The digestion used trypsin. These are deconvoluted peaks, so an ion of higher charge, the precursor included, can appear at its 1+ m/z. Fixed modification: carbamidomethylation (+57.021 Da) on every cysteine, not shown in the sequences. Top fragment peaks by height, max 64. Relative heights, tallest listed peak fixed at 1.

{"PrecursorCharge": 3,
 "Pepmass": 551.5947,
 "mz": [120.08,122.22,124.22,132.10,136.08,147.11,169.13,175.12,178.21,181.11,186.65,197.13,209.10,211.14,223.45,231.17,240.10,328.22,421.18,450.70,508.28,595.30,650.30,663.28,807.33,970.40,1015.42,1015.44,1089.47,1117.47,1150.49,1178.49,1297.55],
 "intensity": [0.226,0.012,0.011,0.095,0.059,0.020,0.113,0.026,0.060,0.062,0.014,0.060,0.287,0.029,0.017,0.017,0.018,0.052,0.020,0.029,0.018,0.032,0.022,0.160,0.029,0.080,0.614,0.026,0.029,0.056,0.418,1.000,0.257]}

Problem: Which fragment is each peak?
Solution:
- y1, 132.10
- y2, 231.17
- y3, 328.22
- b2, 209.10
- b4, 421.18
- b8^2, 450.70
- b9, 1015.42
- b10, 1178.49
- b11^2, 663.28
- a2, 181.11
- a10, 1150.49
- int(PV-CO), 169.13
- int(PV), 197.13
- F immonium, 120.08
- Y immonium, 136.08

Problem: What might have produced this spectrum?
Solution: HAPDIHNDDYFPVL [99%]

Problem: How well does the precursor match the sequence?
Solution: Taking 551.5950 as the calculated m/z, the error equals -0.5 ppm.